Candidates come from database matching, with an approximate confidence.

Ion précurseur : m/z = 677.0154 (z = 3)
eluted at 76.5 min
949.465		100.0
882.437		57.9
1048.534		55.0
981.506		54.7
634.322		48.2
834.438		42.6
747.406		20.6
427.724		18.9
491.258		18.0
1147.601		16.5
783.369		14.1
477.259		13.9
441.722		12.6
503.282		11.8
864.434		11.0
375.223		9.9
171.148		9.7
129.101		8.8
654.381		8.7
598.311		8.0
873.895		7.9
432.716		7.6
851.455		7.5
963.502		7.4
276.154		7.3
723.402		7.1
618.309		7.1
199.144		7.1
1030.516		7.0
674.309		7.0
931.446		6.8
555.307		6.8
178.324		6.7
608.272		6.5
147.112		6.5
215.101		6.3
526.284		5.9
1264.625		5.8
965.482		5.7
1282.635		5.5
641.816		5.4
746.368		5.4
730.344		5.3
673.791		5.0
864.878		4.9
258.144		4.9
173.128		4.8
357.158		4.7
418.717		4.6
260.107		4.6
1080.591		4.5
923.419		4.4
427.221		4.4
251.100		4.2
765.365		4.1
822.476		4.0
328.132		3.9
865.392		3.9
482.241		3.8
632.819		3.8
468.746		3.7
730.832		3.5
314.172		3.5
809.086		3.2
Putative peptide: VC(+125.05)KPETVVVDSLMQVEK
ID confidence: near certain
Mods: N-ethylmaleimide on C2 | Molecular formula: C88H149N21O29S2 | Monoisotopic mass: 2028.0272 Da | Precursor error: -1.4 ppm | Share of listed intensity explained: 79% | Bonds covered: 13 of 16 | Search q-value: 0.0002
Peak labels: 129.101 is y1-H2O, 147.112 is y1, 171.148 is internal VV-CO, 199.144 is internal VV, 215.101 is internal VD, 258.144 is y2-H2O, 260.107 is internal MQ, 276.154 is y2, 314.172 is internal VVD, 328.132 is b2, 357.158 is internal C(+125.05)K, 375.223 is y3, 427.221 is internal PETV, 432.716 is b7-H2O²⁺, 441.722 is b7²⁺, 491.258 is b8²⁺, 503.282 is y4, 526.284 is internal PETVV, 632.819 is b11-H2O²⁺, 634.322 is y5, 641.816 is b11²⁺, 747.406 is y6, 765.365 is b6-H2O, 783.369 is b6, 834.438 is y7, 851.455 is y15²⁺, 864.434 is b7-H2O, 882.437 is b7, 931.446 is y8-H2O, 949.465 is y8, 963.502 is b8-H2O, 965.482 is y16²⁺, 981.506 is b8, 1030.516 is y9-H2O, 1048.534 is y9, 1147.601 is y10, 1264.625 is b11-H2O, 1282.635 is b11

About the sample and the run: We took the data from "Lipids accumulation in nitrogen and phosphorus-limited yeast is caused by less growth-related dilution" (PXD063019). The study's record names Yarrowia lipolytica and Rhodotorula toruloides. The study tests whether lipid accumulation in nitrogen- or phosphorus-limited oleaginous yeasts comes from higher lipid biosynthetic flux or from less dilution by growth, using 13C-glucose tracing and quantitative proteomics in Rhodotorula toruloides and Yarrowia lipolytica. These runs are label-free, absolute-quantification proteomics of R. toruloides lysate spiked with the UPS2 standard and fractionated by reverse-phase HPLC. Conditions of this sample: strain: IFO0880; material: cells; method: label-free data-dependent acquisition, Orbitrap Fusion Lumos. Peptides were generated by digestion with trypsin. Fragmentation mode: HCD.